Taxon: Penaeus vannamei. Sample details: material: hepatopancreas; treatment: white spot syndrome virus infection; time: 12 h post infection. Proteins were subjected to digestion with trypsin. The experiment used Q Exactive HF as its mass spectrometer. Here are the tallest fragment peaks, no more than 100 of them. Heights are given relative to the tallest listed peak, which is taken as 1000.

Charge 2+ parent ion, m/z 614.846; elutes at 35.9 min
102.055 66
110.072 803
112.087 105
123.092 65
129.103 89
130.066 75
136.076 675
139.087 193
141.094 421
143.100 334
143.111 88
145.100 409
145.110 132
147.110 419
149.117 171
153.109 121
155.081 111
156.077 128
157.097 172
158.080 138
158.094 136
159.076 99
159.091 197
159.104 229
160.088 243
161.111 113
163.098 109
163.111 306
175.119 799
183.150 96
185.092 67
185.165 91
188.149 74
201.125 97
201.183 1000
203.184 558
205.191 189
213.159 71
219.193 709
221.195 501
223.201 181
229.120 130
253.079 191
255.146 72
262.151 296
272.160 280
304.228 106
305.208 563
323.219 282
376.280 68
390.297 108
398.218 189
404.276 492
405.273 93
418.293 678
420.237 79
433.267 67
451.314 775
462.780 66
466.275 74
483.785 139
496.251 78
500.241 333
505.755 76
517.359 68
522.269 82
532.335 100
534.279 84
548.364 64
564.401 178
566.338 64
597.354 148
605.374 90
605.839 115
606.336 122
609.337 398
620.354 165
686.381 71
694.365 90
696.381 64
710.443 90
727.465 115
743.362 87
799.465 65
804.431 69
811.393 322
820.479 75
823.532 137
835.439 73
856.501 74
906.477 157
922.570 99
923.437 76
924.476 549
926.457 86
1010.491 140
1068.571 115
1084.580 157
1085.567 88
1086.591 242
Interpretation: (itraq8)-ISDLSYAR [70%] / (itraq8)-LSDFTVSR [25%]
More than one peptide fits the precursor and some of the fragments.
Ions assigned, assuming the first: 175.119: y1 | 496.251: y4 | 609.337: y5 | 811.393: y7 | 418.293: b1 | 620.354: b3 | 820.479: b5 | 158.094: y1-NH3 | 390.297: a1 | 605.839: parent-H2O 2+ | 606.336: parent-NH3 2+ | 112.087: Imm-R-NH3 | 136.076: Imm-Y